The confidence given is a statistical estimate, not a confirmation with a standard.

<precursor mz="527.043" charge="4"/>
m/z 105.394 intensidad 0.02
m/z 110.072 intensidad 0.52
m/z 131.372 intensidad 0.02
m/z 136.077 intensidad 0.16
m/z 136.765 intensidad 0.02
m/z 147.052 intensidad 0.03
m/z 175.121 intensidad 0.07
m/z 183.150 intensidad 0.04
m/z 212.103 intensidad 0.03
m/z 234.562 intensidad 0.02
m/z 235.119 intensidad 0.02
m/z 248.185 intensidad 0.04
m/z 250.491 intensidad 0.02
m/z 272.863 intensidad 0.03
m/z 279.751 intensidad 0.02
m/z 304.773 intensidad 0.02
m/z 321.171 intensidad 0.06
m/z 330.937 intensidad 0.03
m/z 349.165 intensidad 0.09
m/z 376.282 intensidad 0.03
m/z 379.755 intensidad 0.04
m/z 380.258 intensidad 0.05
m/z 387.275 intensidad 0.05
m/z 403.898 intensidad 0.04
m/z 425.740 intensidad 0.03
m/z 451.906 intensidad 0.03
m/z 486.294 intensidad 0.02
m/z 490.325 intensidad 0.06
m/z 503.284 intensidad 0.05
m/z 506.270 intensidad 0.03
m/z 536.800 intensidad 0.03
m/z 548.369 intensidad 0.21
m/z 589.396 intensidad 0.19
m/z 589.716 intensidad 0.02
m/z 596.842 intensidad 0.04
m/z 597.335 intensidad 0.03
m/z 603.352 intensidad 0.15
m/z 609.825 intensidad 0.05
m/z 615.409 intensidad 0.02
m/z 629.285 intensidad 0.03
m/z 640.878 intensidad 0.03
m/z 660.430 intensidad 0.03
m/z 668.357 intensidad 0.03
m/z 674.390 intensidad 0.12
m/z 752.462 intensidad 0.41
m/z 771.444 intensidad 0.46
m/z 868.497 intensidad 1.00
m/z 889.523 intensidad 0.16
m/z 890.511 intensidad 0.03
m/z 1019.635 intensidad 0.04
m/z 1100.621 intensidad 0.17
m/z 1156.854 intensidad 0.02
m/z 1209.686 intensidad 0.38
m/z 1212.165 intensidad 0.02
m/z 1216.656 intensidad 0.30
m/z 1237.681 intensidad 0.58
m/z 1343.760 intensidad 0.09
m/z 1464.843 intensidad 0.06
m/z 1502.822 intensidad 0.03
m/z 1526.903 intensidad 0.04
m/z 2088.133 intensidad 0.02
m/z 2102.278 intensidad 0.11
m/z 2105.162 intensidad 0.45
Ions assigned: 175.121 (y1+ +R), 387.275 (y3+ +VL), 603.352 (y5+ +SE), 674.390 (y6+ +A), 771.444 (y7+ +P), 868.497 (y8+ +P), 503.284 (y9++ +H), 1216.656 (y11+ +PN), 451.906 (y12+++ +H), 506.270 (y13+++ +Y), 490.325 (b2+ +(tmt)-LF), 589.396 (b3+ +V), 752.462 (b4+ +Y), 889.523 (b5+ +H), 1100.621 (b7+ +PN), 1237.681 (b8+ +H), 1502.822 (b11+ +PPA), 668.357 (y12-H2O++), 1209.686 (a8+), 2105.162 (parent+), 212.103 (internal PN), 235.119 (internal HP), 349.165 (internal HPN), 110.072 (imm. H), 136.077 (imm. Y)
Candidate: (tmt)-LFVYHPNHPPASEVLR 99%
PTMs: a TMT 6/10/11-plex tag on the N-terminus
Share of listed intensity explained: 79%
Cleavages seen: 11 of 15
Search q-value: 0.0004
Source protein: Serum paraoxonase/arylesterase 2 (Pon2, Q62086)
Residues: 290-305
Measured neutral mass: 2104.143 Da

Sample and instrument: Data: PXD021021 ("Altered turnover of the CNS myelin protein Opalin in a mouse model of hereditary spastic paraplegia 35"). The sample material stems from Mus musculus. The sample: material: brain myelin; mixed conditions: wild type and FA2H knockout at 6, 13 and 17 months. Proteolysis: trypsin. Acquisition was done on LTQ Orbitrap Velos. Processing: isotope clusters collapsed and converted to charge 1; other peaks left as measured.